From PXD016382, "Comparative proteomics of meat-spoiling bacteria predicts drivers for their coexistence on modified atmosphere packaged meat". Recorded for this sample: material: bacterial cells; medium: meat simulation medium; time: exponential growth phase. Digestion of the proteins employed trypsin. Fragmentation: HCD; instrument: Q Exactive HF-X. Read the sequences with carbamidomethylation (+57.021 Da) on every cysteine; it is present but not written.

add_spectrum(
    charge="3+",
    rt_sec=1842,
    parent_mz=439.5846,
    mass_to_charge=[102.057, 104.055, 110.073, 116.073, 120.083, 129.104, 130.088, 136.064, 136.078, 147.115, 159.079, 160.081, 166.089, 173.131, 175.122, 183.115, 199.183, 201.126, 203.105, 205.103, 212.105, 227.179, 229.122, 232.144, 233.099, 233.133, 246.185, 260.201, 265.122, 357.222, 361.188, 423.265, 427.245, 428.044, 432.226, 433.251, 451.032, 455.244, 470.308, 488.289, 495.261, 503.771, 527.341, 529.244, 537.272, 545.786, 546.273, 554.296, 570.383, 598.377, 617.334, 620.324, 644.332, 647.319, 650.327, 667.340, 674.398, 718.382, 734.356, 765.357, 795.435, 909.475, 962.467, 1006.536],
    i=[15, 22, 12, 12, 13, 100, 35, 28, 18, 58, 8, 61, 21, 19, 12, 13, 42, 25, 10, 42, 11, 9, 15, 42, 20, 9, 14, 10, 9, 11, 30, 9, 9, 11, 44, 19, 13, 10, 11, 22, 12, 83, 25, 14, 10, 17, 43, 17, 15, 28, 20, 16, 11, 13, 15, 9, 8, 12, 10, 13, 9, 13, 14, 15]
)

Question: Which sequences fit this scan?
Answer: IIKDLSTNAEGR
Assignment confidence: almost certain, 99%

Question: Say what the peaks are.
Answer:
mz,ion
175.122,y1
232.144,y2
361.188,y3
432.226,y4
546.273,y5
647.319,y6
734.356,y7
962.467,y9
545.786,y10++
227.179,b2
470.308,b4
529.244,y5-NH3
265.122,y5-NH3++
537.272,y10-NH3++
199.183,a2
102.057,Imm-E
Further peaks fit a co-eluting peptide: IRVTGATENNLK/3 at m/z 439.26, with y1 147.115, y2 260.201, y4 488.289, b5 527.341, b6 598.377, y5 617.334, y6 718.382